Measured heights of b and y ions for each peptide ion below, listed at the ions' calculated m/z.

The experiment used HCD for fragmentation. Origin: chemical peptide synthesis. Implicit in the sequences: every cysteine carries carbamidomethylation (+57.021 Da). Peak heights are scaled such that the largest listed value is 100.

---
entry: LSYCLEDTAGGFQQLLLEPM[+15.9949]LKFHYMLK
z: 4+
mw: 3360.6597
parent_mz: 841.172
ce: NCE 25
data:
  201.1234: 10  # b2
  524.2173: 15  # b4
  637.3014: 10  # b5
  662.3513: 61  # y10++
  726.8726: 27  # y11++
  751.4039: 12  # y18+++
  766.3440: 15  # b6
  770.4110: 11  # y19+++
  783.4146: 72  # y12++
  839.9566: 100  # y13++
  881.3710: 12  # b7
  896.4987: 80  # y14++
  960.5279: 54  # y15++
  1024.5573: 30  # y16++
  1110.4772: 6  # b10
  1126.6022: 15  # y18++
  1155.1129: 34  # y19++
  1167.4987: 22  # b11
  1190.6315: 10  # y20++
  1314.5671: 6  # b12
  1323.6952: 17  # y10

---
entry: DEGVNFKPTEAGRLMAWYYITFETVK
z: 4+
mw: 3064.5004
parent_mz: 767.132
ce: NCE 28
data:
  147.1128: 15  # y1
  245.0768: 23  # b2
  246.1812: 4  # y2
  302.0983: 17  # b3
  401.1667: 11  # b4
  476.2715: 8  # y4
  623.3399: 29  # y5
  724.3876: 100  # y6
  823.4037: 10  # b15++
  837.4716: 56  # y7
  858.9223: 31  # b16++
  889.1210: 15  # y22+++
  941.1509: 38  # y24+++
  951.9620: 73  # b17++
  1000.5350: 43  # y8
  1033.4937: 59  # b18++
  1115.0253: 40  # b19++
  1138.5746: 11  # y19++

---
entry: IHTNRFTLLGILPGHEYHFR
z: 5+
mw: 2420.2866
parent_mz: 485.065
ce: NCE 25
data:
  175.1190: 1  # y1
  230.1268: 1  # y3++
  251.1503: 4  # b2
  296.8086: 1  # y6+++
  311.6584: 1  # y4++
  322.1874: 2  # y2
  348.1666: 20  # y8+++
  352.1979: 1  # b3
  385.8613: 3  # y9+++
  435.7327: 5  # b7++
  444.7092: 12  # y6++
  459.2463: 2  # y3
  473.2199: 9  # y7++
  480.2578: 1  # y12+++
  492.2747: 9  # b8++
  521.7463: 100  # y8++
  548.8167: 6  # b9++
  577.3275: 67  # b10++
  622.3096: 4  # y4
  633.8695: 19  # b11++
  663.3411: 3  # y11++
  690.4115: 1  # b12++
  724.3885: 1  # y18+++
  751.3522: 4  # y5
  870.4581: 1  # b7
  888.4111: 1  # y6
  945.4326: 1  # y7
  983.5421: 1  # b8
  1153.6477: 7  # b10
  1266.7317: 1  # b11

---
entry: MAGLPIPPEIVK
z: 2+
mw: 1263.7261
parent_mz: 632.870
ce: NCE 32
data:
  147.1128: 1  # y1
  203.0849: 24  # b2
  246.1812: 1  # y2
  260.1064: 70  # b3
  341.7103: 6  # y6++
  359.2653: 1  # y3
  373.1904: 6  # b4
  446.7787: 3  # y8++
  470.2432: 2  # b5
  488.3079: 1  # y4
  503.3208: 1  # y9++
  583.3272: 1  # b6
  585.3607: 5  # y5
  682.4134: 100  # y6
  795.4974: 4  # y7
  892.5502: 60  # y8
  906.4753: 1  # b9
  1005.6343: 1  # y9
  1062.6558: 3  # y10
  1133.6929: 1  # y11

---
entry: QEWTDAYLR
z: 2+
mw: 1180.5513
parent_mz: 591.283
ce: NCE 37
data:
  175.1190: 55  # y1
  258.1085: 14  # b2
  288.2030: 17  # y2
  444.1878: 2  # b3
  451.2664: 20  # y3
  522.3035: 100  # y4
  637.3304: 62  # y5
  738.3781: 89  # y6
  924.4574: 82  # y7
  1053.5000: 11  # y8

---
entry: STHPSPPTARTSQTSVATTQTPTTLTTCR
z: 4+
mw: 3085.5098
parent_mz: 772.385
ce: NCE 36
data:
  175.1190: 8  # y1
  212.1030: 8  # b4++
  269.1261: 3  # y4++
  304.1454: 3  # b6++
  326.1459: 50  # b3
  335.1496: 4  # y2
  436.1973: 11  # y3
  475.2422: 11  # y8++
  510.2307: 13  # b5
  516.7647: 6  # b10++
  537.2449: 25  # y4
  650.3290: 22  # y5
  674.8339: 6  # b13++
  725.3577: 6  # b14++
  751.3767: 30  # y6
  768.8737: 19  # b15++
  805.3839: 2  # b8
  818.4079: 17  # b16++
  819.4118: 7  # y15++
  852.4244: 21  # y7
  853.9265: 17  # b17++
  904.4503: 6  # b18++
  949.4772: 100  # y8
  1050.5248: 16  # y9
  1178.5834: 6  # y10

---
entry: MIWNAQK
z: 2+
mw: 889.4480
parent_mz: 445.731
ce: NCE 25
data:
  147.1128: 2  # y1
  245.1318: 15  # b2
  275.1714: 3  # y2
  323.6690: 2  # y5++
  346.2085: 6  # y3
  380.2110: 3  # y6++
  431.2112: 1  # b3
  460.2514: 9  # y4
  545.2541: 1  # b4
  616.2912: 1  # b5
  646.3307: 100  # y5
  759.4148: 21  # y6

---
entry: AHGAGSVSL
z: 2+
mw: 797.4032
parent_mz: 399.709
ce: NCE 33
data:
  110.0706: 12  # imm(H)
  132.1019: 96  # y1
  209.1033: 67  # b2
  219.1339: 100  # y2
  266.1248: 30  # b3
  318.2024: 1  # y3
  334.1616: 2  # b8++
  337.1619: 19  # b4
  394.1833: 20  # b5
  481.2154: 54  # b6
  580.2838: 19  # b7
  667.3158: 7  # b8

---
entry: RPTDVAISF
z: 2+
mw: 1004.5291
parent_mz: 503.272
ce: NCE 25
data:
  166.0863: 31  # y1
  253.1183: 75  # y2
  320.6743: 6  # b6++
  366.2024: 3  # y3
  377.2163: 4  # b7++
  420.7323: 14  # b8++
  470.2358: 2  # b4
  569.3042: 6  # b5
  640.3413: 47  # b6
  753.4254: 100  # b7
  840.4574: 29  # b8

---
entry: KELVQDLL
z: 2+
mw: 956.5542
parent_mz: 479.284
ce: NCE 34
data:
  132.1019: 75  # y1
  235.6523: 1  # b4++
  245.1860: 13  # y2
  258.1448: 11  # b2
  299.6816: 12  # b5++
  360.2129: 1  # y3
  371.2289: 20  # b3
  413.7371: 1  # b7++
  470.2973: 35  # b4
  587.3399: 1  # y5
  598.3559: 10  # b5
  713.3828: 100  # b6
  826.4669: 15  # b7